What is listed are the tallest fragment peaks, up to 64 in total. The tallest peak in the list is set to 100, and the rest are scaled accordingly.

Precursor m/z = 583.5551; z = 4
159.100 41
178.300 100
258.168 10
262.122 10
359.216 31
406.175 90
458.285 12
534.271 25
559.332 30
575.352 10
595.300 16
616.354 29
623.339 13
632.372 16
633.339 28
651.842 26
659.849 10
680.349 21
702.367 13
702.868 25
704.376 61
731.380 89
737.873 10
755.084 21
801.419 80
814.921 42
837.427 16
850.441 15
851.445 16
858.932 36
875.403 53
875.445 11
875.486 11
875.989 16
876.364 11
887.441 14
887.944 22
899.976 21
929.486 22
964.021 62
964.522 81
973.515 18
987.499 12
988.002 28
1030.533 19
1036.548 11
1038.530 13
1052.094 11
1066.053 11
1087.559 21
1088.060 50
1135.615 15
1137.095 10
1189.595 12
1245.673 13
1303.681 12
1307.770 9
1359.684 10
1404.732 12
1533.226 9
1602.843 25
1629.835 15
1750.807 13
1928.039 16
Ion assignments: 575.352 -> y5, 632.372 -> y6, 159.100 -> z1, 258.168 -> z2, 359.216 -> z3, 458.285 -> z4, 559.332 -> z5, 616.354 -> z6, 731.380 -> z7, 973.515 -> z9, 1189.595 -> z11, 595.300 -> z11^2, 651.842 -> z12^2, 702.367 -> z13^2, 814.921 -> z15^2, 850.441 -> z16^2, 899.976 -> z17^2, 964.021 -> z18^2, 262.122 -> c2, 406.175 -> c4, 534.271 -> c5, 633.339 -> c6, 704.376 -> c7, 929.486 -> c9, 1030.533 -> c10, 1359.684 -> c13, 680.349 -> c13^2, 801.419 -> c15^2, 858.932 -> c16^2, 887.441 -> c17^2, 987.499 -> c19^2, 1087.559 -> c21^2, 1303.681 -> z12+H, 1404.732 -> z13+H, 1629.835 -> z15+H, 1928.039 -> z18+H, 887.944 -> c17^2 13C, 964.522 -> z18^2 13C, 1088.060 -> c21^2 13C
Candidates, best first:
1) M(ox)PSGKVAQPTITDNKDGTVTVR, probability 98%
Modifications: oxidation on M1; Molecular formula: C97H167N29O35S; Intensity explained: 70%; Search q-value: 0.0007; Protein: Filamin-A (FLNA, P21333); Protein's organism: Homo sapiens; Neutral mass: 2330.191 Da; Order taken from the database: M1-P2, S3-G4, Q8-P9, T12-D13, N14-K15

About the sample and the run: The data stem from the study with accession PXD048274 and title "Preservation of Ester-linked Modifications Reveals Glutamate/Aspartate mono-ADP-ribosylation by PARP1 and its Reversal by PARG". Source species: Homo sapiens. Sample conditions: strain: U2OS; material: cells; genotype: HPF1 knockout; treatment: hydrogen peroxide; dose: 2 mM; time: 10 min; extract: whole cell lysate, mono-ADP-ribose peptide enrichment. Protease used: trypsin. Note that the data were acquired on Orbitrap Fusion Lumos with ETD fragmentation.